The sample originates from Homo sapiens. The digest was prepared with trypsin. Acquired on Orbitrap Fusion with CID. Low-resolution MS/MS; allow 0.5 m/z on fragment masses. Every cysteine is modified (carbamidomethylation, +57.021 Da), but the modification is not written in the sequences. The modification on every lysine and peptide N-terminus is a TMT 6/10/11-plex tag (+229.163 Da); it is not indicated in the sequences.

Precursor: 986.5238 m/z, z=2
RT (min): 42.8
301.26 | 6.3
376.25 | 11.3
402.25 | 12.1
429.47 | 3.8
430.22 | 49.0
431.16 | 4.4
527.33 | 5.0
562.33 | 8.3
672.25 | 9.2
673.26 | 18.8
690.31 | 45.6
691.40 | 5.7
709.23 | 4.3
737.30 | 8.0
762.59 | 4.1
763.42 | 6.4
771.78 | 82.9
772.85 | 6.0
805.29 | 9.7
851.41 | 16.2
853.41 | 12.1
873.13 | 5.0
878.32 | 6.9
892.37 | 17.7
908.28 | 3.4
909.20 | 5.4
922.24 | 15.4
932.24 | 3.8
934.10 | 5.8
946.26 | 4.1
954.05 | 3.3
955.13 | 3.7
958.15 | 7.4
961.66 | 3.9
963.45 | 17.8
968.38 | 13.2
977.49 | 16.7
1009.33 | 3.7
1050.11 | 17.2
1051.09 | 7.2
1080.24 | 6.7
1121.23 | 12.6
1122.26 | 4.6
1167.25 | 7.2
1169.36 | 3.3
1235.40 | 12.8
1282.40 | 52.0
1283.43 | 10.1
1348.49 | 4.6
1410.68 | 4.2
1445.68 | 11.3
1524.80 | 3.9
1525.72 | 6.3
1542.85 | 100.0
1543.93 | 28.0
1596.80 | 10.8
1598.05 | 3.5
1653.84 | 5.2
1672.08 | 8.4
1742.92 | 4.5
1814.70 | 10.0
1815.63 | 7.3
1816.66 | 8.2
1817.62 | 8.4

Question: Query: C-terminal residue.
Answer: Lysine (K)

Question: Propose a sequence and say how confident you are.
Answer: AEPPLNASASDQGEK, probability 99%

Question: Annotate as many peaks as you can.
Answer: 1542.85 = y13, 771.78 = y13^2, 1282.40 = b11, 430.22 = b2, 690.31 = y4, 1543.93 = y13+i, 673.26 = y4-NH3, 963.45 = y7, 892.37 = y6, 977.49 = p-H2O^2, 851.41 = b6, 922.24 = b7, 1235.40 = y10, 1121.23 = y9, 402.25 = a2, 1445.68 = y12, 376.25 = y1, 1596.80 = b14, 1283.43 = b11+i, 805.29 = y5, 672.25 = y4-H2O, 562.33 = y3, 737.30 = b5, 1525.72 = y13-NH3, 301.26 = b1, 691.40 = y4+i, 1653.84 = y14-H2O, 527.33 = b3, 1122.26 = y9+i, 1348.49 = y11, 431.16 = b2+i, 709.23 = a5, 1410.68 = b12, 946.26 = y7-NH3, 1524.80 = y13-H2O, 1009.33 = b8

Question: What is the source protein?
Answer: Hypoxia up-regulated protein 1 (HYOU1, Q9Y4L1), residues 926 to 940.

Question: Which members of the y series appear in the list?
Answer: y1, y3, y4, y5, y6, y7, y9, y10, y11, y12 and y13.

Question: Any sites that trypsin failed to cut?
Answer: The peptide contains none.

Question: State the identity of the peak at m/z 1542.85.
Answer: m/z 1542.85 is identified as y13, representing the last 13 residues (PPLNASASDQGEK), charge 1+.